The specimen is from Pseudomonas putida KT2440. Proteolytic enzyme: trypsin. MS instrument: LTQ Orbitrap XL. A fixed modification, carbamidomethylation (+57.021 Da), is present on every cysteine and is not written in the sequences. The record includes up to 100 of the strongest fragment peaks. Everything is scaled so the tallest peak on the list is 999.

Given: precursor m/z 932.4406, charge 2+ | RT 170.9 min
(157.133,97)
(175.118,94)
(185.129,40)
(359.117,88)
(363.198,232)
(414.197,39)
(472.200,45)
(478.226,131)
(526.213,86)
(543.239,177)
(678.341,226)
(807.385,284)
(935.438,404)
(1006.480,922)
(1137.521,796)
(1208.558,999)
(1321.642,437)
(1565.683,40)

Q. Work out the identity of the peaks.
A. 175.118 is y1 | 363.198 is y3 | 478.226 is y4 | 678.341 is y6 | 807.385 is y7 | 935.438 is y8 | 1006.480 is y9 | 1137.521 is y10 | 1208.558 is y11 | 1321.642 is y12 | 185.129 is b2 | 414.197 is b4 | 543.239 is b5 | 526.213 is b5-NH3 | 157.133 is a2 | 359.117 is int(NDE) | 472.200 is int(LNDE)

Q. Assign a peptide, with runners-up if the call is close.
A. ALNDELAMAQESLDTSR - near certain, 99%

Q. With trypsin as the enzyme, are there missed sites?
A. Missed sites: 0.

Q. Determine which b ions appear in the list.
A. b2, b4 and b5.

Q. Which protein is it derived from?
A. Motility protein fimV (fimV, Q88LE1), residues 281 to 297.